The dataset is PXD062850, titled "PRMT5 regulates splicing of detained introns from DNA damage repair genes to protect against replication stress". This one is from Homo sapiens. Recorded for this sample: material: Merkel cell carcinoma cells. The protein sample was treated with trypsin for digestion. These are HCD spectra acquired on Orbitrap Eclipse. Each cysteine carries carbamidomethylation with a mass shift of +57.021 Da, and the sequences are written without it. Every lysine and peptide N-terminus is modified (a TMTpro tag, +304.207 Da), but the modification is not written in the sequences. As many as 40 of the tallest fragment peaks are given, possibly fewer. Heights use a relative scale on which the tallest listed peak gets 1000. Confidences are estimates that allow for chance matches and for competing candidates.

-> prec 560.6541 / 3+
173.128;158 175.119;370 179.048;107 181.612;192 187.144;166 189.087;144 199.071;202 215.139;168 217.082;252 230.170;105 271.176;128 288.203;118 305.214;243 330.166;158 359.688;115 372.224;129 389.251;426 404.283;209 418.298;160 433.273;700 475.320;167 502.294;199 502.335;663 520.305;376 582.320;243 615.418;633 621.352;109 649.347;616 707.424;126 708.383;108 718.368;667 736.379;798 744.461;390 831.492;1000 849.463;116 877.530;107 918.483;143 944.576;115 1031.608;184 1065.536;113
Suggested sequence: QSESLSELITLR
Certainty: secure
PTMs: only the fixed ones; Elemental formula: C66[13C]7H127N17[15N]2O25; Calculated monoisotopic mass: 1678.9426 Da; Explained intensity: 85%; Cleavages seen: 11 of 11; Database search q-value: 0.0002; Order not shown by the fragments: none
Fragment assignments: 175.12 = y1 | 187.14 = internal IT-CO | 189.09 = internal SE-CO | 199.07 = internal SE-H2O | 215.14 = internal IT | 217.08 = internal SE | 271.18 = y2-NH3 | 288.20 = y2 | 305.21 = intact tag | 330.17 = internal ESL | 372.22 = y3-NH3 | 389.25 = y3 | 433.27 = b1 | 502.29 = b2-H2O | 502.34 = y4 | 520.31 = b2 | 615.42 = y5 | 621.35 = a3 | 649.35 = b3 | 708.38 = a4 | 718.37 = b4-H2O | 736.38 = b4 | 744.46 = y6 | 831.49 = y7 | 849.46 = b5 | 918.48 = b6-H2O | 944.58 = y8 | 1031.61 = y9 | 1065.54 = b7